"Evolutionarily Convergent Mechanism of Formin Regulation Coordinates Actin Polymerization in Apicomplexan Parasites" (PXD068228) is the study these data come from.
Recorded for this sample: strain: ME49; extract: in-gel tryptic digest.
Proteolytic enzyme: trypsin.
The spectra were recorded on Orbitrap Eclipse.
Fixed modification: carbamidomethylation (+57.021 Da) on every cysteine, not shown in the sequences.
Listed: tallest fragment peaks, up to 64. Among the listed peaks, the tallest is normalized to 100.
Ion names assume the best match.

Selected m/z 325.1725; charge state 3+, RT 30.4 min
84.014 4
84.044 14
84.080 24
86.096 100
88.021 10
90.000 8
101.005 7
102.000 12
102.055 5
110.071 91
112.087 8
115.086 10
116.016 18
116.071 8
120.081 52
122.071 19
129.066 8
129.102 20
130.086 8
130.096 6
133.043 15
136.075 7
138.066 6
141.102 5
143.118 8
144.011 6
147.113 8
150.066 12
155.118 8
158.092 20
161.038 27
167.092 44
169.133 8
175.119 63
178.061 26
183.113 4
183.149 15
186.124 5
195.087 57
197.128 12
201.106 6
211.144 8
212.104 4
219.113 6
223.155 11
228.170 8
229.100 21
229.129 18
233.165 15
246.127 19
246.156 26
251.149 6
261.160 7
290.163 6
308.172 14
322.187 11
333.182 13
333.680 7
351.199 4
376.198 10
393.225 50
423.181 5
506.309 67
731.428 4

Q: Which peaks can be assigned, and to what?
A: {"86.096": "imm. L/I", "110.071": "imm. H", "506.309": "y4", "175.119": "y1", "195.087": "internal GH", "120.081": "imm. F", "393.225": "y3", "167.092": "internal GH-CO", "246.156": "y2", "158.092": "y1-NH3", "246.127": "a2", "229.129": "y2-NH3", "133.043": "a1", "233.165": "internal LF-CO", "308.172": "internal IGH", "322.187": "y5^2+", "223.155": "internal HL-CO", "376.198": "y3-NH3", "112.087": "imm. R-NH3", "261.160": "internal LF", "219.113": "internal FA", "251.149": "internal HL"}

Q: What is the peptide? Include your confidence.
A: CIGHLFAR, 99%

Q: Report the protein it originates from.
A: Phosphatidylserine decarboxylase proenzyme, mitochondrial (TGME49_225550, S8F0R8), residues 181 to 188.

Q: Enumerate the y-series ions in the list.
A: y1, y2, y3, y4 and y5.